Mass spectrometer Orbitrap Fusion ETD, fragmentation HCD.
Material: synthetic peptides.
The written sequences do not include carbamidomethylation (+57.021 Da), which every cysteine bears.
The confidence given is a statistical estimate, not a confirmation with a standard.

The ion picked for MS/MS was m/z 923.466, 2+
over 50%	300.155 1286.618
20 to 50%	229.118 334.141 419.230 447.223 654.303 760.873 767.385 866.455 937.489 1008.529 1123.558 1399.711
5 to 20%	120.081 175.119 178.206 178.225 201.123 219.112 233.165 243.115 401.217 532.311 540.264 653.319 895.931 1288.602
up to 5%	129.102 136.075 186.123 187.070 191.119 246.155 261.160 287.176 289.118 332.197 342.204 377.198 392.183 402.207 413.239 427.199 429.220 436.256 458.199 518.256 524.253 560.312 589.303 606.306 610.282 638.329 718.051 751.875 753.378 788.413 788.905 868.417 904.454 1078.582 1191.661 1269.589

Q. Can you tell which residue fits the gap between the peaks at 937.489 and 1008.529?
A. The separation is 71.040, consistent with alanine (A) at residue mass 71.037.

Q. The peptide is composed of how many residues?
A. Residue count: 16.

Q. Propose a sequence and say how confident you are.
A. LDAFIYDAAVLNYMAR
Estimated probability: 99%
Runners-up: none found

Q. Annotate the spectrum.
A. 175.119 -> y1 | 246.155 -> y2 | 377.198 -> y3 | 540.264 -> y4 | 654.303 -> y5 | 767.385 -> y6 | 866.455 -> y7 | 937.489 -> y8 | 1008.529 -> y9 | 1123.558 -> y10 | 1286.618 -> y11 | 1399.711 -> y12 | 229.118 -> b2 | 300.155 -> b3 | 447.223 -> b4 | 560.312 -> b5 | 1269.589 -> y11-17 | 429.220 -> b4-18 | 201.123 -> a2 | 419.230 -> a4 | 532.311 -> a5 | 187.070 -> int(DA) | 191.119 -> int(AF-28) | 219.112 -> int(AF) | 233.165 -> int(FI-28) | 261.160 -> int(FI) | 332.197 -> int(AFI) | 334.141 -> int(DAF) | 392.183 -> int(IYD) | 120.081 -> F immonium | 136.075 -> Y immonium

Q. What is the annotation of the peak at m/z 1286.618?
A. The annotation at m/z 1286.618 is y11, which stands for the last 11 residues (YDAAVLNYMAR), charge 1+.